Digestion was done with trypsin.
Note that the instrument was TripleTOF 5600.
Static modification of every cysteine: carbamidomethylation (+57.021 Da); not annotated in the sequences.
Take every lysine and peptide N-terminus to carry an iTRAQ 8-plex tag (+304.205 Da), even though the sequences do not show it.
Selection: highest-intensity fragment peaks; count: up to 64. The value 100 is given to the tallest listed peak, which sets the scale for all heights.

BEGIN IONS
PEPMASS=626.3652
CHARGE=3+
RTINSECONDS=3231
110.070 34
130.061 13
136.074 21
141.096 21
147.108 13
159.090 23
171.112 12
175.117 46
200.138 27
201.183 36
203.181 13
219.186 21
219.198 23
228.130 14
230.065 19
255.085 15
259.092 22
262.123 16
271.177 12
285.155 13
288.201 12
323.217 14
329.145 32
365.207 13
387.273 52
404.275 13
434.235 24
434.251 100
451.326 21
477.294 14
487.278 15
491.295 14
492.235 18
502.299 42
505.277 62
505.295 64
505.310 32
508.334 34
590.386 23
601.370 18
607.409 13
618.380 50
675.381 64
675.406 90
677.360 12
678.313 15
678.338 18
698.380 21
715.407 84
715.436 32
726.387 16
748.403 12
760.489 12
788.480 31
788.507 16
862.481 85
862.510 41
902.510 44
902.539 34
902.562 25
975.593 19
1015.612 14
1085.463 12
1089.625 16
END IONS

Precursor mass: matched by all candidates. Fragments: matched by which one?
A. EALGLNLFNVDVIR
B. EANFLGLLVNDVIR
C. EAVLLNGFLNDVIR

A (EALGLNLFNVDVIR).

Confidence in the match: 0.99
Marked peaks: b1 at 434.251, b4 at 675.406, y7 at 862.481, y6 at 715.407, b2 at 505.295, y3 at 387.273, b3 at 618.380, y1 at 175.117, y4 at 502.299, b6 at 902.539, int. NVD at 329.145, b5 at 788.480, a3 at 590.386, y6-NH3 at 698.380, y5 at 601.370, y9 at 1089.625, b2-H2O at 487.278, b7 at 1015.612, a2 at 477.294, int. GLN at 285.155, y2-NH3 at 271.177, a5 at 760.489, y2 at 288.201, int. LG at 171.112